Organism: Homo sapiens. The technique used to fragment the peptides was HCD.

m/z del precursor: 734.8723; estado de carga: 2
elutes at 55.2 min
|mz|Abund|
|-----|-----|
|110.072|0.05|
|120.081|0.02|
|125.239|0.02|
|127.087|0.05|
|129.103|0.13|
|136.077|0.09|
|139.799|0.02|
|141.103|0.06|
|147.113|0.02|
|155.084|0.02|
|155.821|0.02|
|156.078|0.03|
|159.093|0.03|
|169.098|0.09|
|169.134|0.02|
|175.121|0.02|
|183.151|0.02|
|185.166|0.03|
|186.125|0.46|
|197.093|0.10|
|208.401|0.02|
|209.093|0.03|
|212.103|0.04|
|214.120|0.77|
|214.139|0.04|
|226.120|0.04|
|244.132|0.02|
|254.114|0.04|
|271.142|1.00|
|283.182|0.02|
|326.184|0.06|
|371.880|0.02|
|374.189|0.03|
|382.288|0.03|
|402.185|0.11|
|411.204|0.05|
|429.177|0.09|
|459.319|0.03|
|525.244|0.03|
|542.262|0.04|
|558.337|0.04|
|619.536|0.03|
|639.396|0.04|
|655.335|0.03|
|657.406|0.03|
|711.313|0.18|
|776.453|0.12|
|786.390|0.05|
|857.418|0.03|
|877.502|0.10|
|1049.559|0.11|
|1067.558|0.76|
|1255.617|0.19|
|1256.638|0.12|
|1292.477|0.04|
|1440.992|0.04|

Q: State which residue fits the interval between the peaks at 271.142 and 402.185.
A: Subtraction gives 131.043, which matches the residue mass of methionine (M) (131.040).

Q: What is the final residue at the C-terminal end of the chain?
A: G, that is, glycine.

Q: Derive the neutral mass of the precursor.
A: (m/z − 1.00728) × 2 = 1467.730 Da.

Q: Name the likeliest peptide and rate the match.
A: {"NVGMPIAMLLHTDG": "confident"}

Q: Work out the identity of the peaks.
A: 110.07 -> H immonium, 186.13 -> a2+, 197.09 -> b2-NH3+, 214.12 -> b2+, 254.11 -> b3-NH3+, 271.14 -> b3+, 374.19 -> a4+, 402.19 -> b4+, 429.18 -> y4+, 542.26 -> y5+, 639.40 -> int. PIAMLL, 655.34 -> y6+, 786.39 -> y7+, 857.42 -> y8+, 1049.56 -> y10-H2O+, 1067.56 -> y10+, 1255.62 -> y12+

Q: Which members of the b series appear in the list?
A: b2, b3 and b4.